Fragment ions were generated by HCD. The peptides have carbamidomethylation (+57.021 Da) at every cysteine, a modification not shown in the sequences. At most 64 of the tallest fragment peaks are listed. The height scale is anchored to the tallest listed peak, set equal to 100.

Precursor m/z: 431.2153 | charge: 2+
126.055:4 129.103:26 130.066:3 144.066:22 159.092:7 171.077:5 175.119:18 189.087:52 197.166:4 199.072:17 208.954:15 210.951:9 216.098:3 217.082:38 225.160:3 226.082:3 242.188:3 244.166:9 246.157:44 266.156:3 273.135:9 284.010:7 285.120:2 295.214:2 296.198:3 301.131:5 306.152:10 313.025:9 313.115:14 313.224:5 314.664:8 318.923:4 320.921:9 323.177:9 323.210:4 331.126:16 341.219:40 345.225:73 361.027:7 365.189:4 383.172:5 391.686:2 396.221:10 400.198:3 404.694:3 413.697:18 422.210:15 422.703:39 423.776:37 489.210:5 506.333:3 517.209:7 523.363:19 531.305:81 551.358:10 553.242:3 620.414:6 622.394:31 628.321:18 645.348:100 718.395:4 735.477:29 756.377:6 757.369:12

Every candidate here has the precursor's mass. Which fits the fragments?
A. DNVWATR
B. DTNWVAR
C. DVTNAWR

Choose B, DTNWVAR.

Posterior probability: 95%
Ions assigned: 645.348 -> y5 | 531.305 -> y4 | 345.225 -> y3 | 189.087 -> a2 | 246.157 -> y2 | 422.703 -> prec-NH3^2+ | 217.082 -> b2 | 628.321 -> y5-NH3 | 175.119 -> y1 | 199.072 -> b2-H2O | 331.126 -> b3 | 422.210 -> prec-H2O^2+ | 313.115 -> b3-H2O | 323.177 -> y5^2+ | 273.135 -> internal NW-CO | 314.664 -> y5-NH3^2+ | 517.209 -> b4 | 159.092 -> imm(W) | 301.131 -> internal NW | 489.210 -> a4 | 365.189 -> y6-NH3^2+ | 400.198 -> internal NWV | 216.098 -> internal TN | 266.156 -> y4^2+